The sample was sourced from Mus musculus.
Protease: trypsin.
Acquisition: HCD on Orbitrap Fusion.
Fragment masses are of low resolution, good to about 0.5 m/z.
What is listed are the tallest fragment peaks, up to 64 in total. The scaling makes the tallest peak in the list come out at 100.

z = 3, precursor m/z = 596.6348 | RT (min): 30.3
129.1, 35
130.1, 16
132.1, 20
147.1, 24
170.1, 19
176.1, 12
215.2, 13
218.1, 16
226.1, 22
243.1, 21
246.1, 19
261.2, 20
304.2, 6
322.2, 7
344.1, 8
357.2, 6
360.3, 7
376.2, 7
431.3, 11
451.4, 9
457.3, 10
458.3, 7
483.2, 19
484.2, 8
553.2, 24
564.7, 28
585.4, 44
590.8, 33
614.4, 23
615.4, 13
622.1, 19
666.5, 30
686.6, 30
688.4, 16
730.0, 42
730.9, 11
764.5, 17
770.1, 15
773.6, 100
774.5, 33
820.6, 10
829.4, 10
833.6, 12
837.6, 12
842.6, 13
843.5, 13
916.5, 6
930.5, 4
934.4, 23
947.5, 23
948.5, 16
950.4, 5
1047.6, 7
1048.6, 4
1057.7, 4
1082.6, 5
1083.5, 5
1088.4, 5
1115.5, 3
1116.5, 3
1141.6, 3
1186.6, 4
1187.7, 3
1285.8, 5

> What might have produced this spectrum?
NQSSEDILRDAQAVNK, 0.99

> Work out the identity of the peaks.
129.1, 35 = y1-H2O
130.1, 16 = ?
132.1, 20 = ?
147.1, 24 = y1
170.1, 19 = ?
176.1, 12 = ?
215.2, 13 = a2
218.1, 16 = ?
226.1, 22 = b2-NH3
243.1, 21 = b2
246.1, 19 = ?
261.2, 20 = y2
304.2, 6 = ?
322.2, 7 = ?
344.1, 8 = ?
357.2, 6 = ?
360.3, 7 = y3
376.2, 7 = ?
431.3, 11 = y4
451.4, 9 = y8++
457.3, 10 = ?
458.3, 7 = ?
483.2, 19 = ?
484.2, 8 = ?
553.2, 24 = ?
564.7, 28 = y10++
585.4, 44 = ?
590.8, 33 = p-H2O+++
614.4, 23 = ?
615.4, 13 = ?
622.1, 19 = y11++
666.5, 30 = ?
686.6, 30 = y12++
688.4, 16 = ?
730.0, 42 = y13++
730.9, 11 = ?
764.5, 17 = b14++ or y14-H2O++
770.1, 15 = ?
773.6, 100 = y14++
774.5, 33 = ?
820.6, 10 = ?
829.4, 10 = ?
833.6, 12 = ?
837.6, 12 = y15++
842.6, 13 = ?
843.5, 13 = ?
916.5, 6 = ?
930.5, 4 = ?
934.4, 23 = ?
947.5, 23 = ?
948.5, 16 = ?
950.4, 5 = ?
1047.6, 7 = ?
1048.6, 4 = ?
1057.7, 4 = ?
1082.6, 5 = ?
1083.5, 5 = ?
1088.4, 5 = ?
1115.5, 3 = ?
1116.5, 3 = ?
1141.6, 3 = b10-NH3
1186.6, 4 = ?
1187.7, 3 = ?
1285.8, 5 = ?

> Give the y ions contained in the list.
y1, y2, y3, y4, y8, y10, y11, y12, y13, y14 and y15.

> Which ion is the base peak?
The peak at m/z 773.6 belongs to y14++, i.e. the last 14 residues (SSEDILRDAQAVNK), charge 2+.